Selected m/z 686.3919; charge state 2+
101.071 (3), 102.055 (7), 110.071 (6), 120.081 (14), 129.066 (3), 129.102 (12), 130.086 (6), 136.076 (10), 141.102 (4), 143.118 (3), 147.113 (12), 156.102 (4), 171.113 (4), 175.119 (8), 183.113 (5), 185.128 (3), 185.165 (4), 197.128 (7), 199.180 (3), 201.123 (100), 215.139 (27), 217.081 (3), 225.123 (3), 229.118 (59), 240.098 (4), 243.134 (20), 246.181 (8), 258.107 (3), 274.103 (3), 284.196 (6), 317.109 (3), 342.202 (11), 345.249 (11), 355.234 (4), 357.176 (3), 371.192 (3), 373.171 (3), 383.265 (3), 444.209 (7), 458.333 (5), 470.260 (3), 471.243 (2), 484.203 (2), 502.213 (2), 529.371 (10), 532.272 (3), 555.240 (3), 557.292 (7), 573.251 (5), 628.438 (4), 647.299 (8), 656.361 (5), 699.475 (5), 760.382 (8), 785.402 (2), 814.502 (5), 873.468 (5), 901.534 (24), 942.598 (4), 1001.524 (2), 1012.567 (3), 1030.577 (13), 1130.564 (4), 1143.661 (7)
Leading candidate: DILESDAVAIVVK - high, 99%
Modifications: none | Formula: C61H106N14O21 | Monoisotopic mass: 1370.7657 Da | Mass error: +2.6 ppm | Matched intensity: 72% | Cleavages seen: 11 of 12 | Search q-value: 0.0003 | Organism: Acetivibrio thermocellus | Observed mass: 1370.769 Da | Residues the ladder does not order: D1-I2
Peak assignments: 102.06: imm(E), 129.10: y1-H2O+, 130.09: y1-NH3+, 143.12: int(AV-CO), 147.11: y1+, 171.11: int(AV), 185.13: int(AI), 201.12: a2+, 215.14: int(LE-CO), 217.08: int(ES), 225.12: int(LE-H2O), 229.12: b2+, 243.13: int(LE), 246.18: y2+, 274.10: int(SDA), 284.20: int(VAI), 342.20: b3+, 345.25: y3+, 355.23: int(AVAI), 357.18: int(DAVA), 373.17: int(SDAV), 383.27: int(VAIV), 458.33: y4+, 471.24: b4+, 529.37: y5+, 628.44: y6+, 699.48: y7+, 814.50: y8+, 901.53: y9+, 1012.57: y10-H2O+, 1030.58: y10+, 1143.66: y11+

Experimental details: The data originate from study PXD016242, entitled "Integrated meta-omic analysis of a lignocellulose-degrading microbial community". Sample conditions: organism: SEM1b microbial consortium (Ruminiclostridium thermocellum, Coprothermobacter proteolyticus, Methanothermobacter thermautotrophicus and others); material: cells from culture; medium: spruce cellulose medium; time: 13 h. Protease for the digest: trypsin. For these measurements the instrument was Q Exactive and fragmentation was done by HCD.